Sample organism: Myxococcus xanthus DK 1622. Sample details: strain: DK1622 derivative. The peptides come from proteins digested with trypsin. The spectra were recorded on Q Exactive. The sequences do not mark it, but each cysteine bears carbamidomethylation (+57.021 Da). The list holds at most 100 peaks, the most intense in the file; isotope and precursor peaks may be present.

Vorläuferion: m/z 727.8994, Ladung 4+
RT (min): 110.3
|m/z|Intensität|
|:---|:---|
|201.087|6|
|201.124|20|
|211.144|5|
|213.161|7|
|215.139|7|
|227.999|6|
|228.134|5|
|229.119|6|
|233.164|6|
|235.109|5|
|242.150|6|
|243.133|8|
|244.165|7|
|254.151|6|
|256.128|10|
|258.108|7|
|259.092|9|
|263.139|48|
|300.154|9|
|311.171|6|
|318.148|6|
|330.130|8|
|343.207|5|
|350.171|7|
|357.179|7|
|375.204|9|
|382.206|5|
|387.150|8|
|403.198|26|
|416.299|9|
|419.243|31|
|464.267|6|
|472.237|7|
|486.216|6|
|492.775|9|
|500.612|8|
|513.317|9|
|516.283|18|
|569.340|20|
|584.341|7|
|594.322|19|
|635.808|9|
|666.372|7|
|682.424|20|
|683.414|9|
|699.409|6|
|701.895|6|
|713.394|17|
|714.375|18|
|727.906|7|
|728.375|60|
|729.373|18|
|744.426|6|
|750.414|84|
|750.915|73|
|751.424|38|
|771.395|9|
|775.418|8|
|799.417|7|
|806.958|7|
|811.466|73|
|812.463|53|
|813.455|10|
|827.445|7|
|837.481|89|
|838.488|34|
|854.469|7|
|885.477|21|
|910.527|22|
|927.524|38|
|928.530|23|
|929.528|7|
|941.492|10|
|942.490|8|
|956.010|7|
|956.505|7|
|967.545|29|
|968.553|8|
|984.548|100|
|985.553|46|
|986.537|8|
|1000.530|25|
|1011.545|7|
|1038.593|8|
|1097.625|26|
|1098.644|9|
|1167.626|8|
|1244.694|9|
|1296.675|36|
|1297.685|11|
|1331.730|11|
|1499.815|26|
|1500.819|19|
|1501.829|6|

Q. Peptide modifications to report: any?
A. Negative.

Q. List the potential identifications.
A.
* ARDLLLEVGAEEIPASFIGPALDDLKR - 0.99

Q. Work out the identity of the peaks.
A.
201.087 → AE internal
201.124 → DL-CO internal
211.144 → IP internal
215.139 → LE-CO internal
228.134 → VGA internal
229.119 → DL internal
235.109 → SF internal
243.133 → LE internal
256.128 → PAS internal
258.108 → GAE internal
259.092 → EE internal
300.154 → ALD internal
330.130 → AEE internal
357.179 → EVGA internal
387.150 → GAEE internal
403.198 → PASF internal
416.299 → y3
464.267 → y8^2+
472.237 → DDLK internal
492.775 → y9^2+
500.612 → y14^3+
513.317 → y4-H2O
516.283 → PASFI internal
569.340 → b5
666.372 → y12^2+
682.424 → b6
701.895 → y13^2+
750.414 → y14^2+
750.915 → y14^2+ M+1
806.958 → y15^2+
811.466 → b7
813.455 → y7-NH3
910.527 → b8
927.524 → y8
928.530 → y8 M+1
929.528 → y8 M+2
967.545 → b9
968.553 → b9 M+1
984.548 → y9
985.553 → y9 M+1
1038.593 → b10
1097.625 → y10
1167.626 → b11
1244.694 → y11
1296.675 → b12
1297.685 → b12 M+1
1331.730 → y12
1499.815 → y14
1500.819 → y14 M+1
1501.829 → y14 M+2
Apparently also in the isolation window: WRDVELAALEGMVEAGLAPR (3+, m/z 728.38): y3 343.207, y7 713.394, y8 812.463, y10 1000.530